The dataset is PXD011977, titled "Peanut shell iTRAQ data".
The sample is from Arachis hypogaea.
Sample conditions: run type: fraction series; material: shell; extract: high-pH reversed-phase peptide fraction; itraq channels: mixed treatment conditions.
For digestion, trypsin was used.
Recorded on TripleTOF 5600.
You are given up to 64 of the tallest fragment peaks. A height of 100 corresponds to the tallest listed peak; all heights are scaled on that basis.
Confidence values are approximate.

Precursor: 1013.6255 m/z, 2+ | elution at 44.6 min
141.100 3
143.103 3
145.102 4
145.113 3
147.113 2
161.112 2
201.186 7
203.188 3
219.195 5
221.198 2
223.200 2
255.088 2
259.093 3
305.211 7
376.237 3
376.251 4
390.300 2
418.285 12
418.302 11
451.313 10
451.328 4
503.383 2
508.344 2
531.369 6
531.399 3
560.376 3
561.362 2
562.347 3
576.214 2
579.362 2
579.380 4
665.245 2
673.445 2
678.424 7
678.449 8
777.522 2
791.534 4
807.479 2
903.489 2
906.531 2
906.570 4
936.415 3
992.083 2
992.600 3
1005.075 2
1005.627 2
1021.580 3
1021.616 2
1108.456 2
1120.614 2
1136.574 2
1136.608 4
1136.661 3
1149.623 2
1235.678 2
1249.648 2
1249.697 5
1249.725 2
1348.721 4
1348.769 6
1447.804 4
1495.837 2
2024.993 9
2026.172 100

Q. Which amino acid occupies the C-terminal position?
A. That is lysine (K).

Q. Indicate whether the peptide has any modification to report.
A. Yes, an iTRAQ 8-plex tag on the N-terminus and an iTRAQ 8-plex tag on K12.

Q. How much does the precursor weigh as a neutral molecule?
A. 2025.236 Da [(m/z − 1.00728) × 2].

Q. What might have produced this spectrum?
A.
1) [iTRAQ8plex]-ILFLDDDIVVQK[iTRAQ8plex] 99%

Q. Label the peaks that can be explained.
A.
305.21	tag ion
390.30	a(1)
418.30	b(1)
451.31	y(1)
503.38	a(2)
562.35	y(2)-17
579.38	y(2)
678.45	b(3)
777.52	y(4)
791.53	b(4)
906.57	b(5)
1005.08	p-17^2
1005.63	y(6)
1021.58	b(6)
1136.61	b(7)
1235.68	y(8)
1249.70	b(8)
1348.77	b(9)
1495.84	y(10)

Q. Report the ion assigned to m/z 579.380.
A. Ion: y(2). m/z: 579.380. Corresponds to the last 2 residues (QK), charge 1+.

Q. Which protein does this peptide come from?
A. Hexosyltransferase (Ahy_B10g104939, A0A444X6T2), residues 620 to 631; the same sequence is also encoded elsewhere (other genes: 8).